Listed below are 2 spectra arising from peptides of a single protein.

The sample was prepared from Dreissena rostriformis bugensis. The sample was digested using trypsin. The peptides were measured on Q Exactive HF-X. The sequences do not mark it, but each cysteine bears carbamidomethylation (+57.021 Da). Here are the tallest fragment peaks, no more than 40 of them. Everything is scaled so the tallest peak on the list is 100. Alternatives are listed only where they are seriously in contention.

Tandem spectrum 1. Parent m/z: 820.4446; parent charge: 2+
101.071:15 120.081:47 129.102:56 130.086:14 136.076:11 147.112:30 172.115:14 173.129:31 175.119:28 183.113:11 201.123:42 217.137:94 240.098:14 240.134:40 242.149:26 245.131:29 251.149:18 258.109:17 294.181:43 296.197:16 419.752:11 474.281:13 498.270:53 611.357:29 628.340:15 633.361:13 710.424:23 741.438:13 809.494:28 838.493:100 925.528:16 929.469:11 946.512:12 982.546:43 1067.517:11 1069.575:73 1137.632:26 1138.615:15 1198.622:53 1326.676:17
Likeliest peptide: LSIQESGSPPAVLWR (prob. 99%)
Ions assigned: 101.071 (imm(Q)), 173.129 (a2), 175.119 (y1), 183.113 (b2-H2O), 201.123 (b2), 240.098 (int. QE-H2O), 242.149 (int. IQ), 258.109 (int. QE), 296.197 (b3-H2O), 419.752 (y7++), 474.281 (y3), 741.438 (y6), 838.493 (y7), 925.528 (y8), 982.546 (y9), 1069.575 (y10), 1198.622 (y11), 1326.676 (y12)

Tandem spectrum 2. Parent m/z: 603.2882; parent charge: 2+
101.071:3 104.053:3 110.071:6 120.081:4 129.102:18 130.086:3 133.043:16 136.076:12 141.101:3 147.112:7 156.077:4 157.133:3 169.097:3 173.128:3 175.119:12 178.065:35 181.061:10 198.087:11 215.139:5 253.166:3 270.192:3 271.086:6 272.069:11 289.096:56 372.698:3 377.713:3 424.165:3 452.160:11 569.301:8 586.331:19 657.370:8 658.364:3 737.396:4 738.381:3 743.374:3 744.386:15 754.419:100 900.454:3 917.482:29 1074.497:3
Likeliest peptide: CQYPAPNSLR (prob. 99%)
Ions assigned: 101.071 (imm(Q)), 133.043 (a1), 136.076 (imm(Y)), 141.101 (int. PA-CO), 169.097 (int. PA), 175.119 (y1), 270.192 (y2-H2O), 271.086 (b2-H2O), 272.069 (b2-NH3), 289.096 (b2), 377.713 (y7++), 424.165 (a3), 452.160 (b3), 569.301 (y5-NH3), 586.331 (y5), 657.370 (y6), 737.396 (y7-NH3), 754.419 (y7), 900.454 (y8-NH3), 917.482 (y8)

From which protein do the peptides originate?
MAM and LDL-receptor class A domain-containing protein 2 (DPMN_011741, A0A9D4N149, Dreissena polymorpha).